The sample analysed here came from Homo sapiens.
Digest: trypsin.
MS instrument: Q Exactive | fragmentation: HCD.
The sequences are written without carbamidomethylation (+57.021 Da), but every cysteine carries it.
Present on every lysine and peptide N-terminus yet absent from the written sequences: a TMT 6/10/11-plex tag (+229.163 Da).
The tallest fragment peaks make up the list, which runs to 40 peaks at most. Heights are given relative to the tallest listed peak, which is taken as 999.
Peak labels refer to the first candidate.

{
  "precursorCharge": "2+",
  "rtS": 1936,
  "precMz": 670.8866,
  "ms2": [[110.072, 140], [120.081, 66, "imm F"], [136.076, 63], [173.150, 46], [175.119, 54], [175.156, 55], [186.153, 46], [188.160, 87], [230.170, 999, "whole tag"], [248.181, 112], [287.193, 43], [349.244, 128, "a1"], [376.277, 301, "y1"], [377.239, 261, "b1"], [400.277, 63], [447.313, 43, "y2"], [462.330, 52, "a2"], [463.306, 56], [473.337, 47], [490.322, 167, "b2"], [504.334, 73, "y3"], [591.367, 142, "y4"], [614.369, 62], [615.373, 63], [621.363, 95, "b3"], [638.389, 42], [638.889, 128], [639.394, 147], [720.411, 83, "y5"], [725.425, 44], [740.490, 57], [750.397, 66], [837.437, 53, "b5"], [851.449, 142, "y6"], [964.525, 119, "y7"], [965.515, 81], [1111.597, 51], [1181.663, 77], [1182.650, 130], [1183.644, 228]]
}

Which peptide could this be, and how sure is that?
- FIMESGAK: 0.99